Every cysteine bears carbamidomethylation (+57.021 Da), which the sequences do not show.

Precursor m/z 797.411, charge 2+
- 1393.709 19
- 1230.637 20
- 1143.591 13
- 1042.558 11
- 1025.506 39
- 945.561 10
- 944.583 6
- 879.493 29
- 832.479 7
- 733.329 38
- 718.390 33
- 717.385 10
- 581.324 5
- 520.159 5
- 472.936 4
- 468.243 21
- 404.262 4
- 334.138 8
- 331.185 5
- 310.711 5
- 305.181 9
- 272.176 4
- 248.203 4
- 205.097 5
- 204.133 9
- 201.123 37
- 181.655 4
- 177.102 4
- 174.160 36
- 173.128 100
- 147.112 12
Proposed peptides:
  TVYSTYGQLLYTGK 0.99
Elemental formula: C74H112N16O23
Taxon: Caenorhabditis elegans
Precursor neutral mass: 1592.807 Da
Peak annotations: y1 (147.11), y2 (204.13), y3 (305.18), y4 (468.24), y5 (581.32), y8 (879.49), y9 (1042.56), y10 (1143.59), y11 (1230.64), y12 (1393.71), b2 (201.12), a2 (173.13)

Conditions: Organism(s): Caenorhabditis elegans. Sample conditions: material: whole worm lysate, RNA bait pulldown; time: gravid adult; medium: NGM plates with E. coli HB101. Proteins were proteolysed with trypsin. The peptides were measured on Q Exactive. Processing: isotope clusters collapsed and converted to charge 1; other peaks left as measured.